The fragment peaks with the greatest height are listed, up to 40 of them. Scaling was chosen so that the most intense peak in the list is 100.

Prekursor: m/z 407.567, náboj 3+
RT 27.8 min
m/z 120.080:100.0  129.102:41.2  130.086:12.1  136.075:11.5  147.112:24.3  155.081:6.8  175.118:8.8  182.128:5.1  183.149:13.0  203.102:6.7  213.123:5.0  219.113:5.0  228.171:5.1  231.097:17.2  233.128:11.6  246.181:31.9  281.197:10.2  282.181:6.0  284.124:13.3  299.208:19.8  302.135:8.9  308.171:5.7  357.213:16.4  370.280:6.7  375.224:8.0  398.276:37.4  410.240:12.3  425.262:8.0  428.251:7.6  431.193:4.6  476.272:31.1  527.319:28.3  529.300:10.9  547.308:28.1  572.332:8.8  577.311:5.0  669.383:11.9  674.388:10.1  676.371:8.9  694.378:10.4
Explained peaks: y1 147.112; y2 246.181; y3 375.224; y4 476.272; y5 547.308; y6 694.378; b3 299.208; b4 398.276; b5 527.319; b6 674.388; y1-H2O 129.102; y1-NH3 130.086; y2-H2O 228.171; y3-H2O 357.213; y5-H2O 529.300; y6-H2O 676.371; b2-H2O 182.128; b3-H2O 281.197; b3-NH3 282.181; a4 370.280; int. TE-CO 203.102; int. FA 219.113; int. TE 231.097; int. ATE-H2O 284.124; int. ATE 302.135; F immonium 120.080
First choice: KAVVEFATEVK [99%]
PTMs: none; Elemental formula: C56H93N13O17; Calculated monoisotopic mass: 1219.6812 Da; Bond coverage: 8 of 10; Taxon: Saccharomyces cerevisiae; Observed mass: 1219.679 Da; Order not shown by the fragments: K1-V3

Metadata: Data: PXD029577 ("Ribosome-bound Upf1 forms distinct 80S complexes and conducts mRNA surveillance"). In terms of species, the sample is from Saccharomyces cerevisiae. Sample details: method: Orbitrap Fusion Lumos, C-terminal FLAG tag dataset. The protease here was trypsin.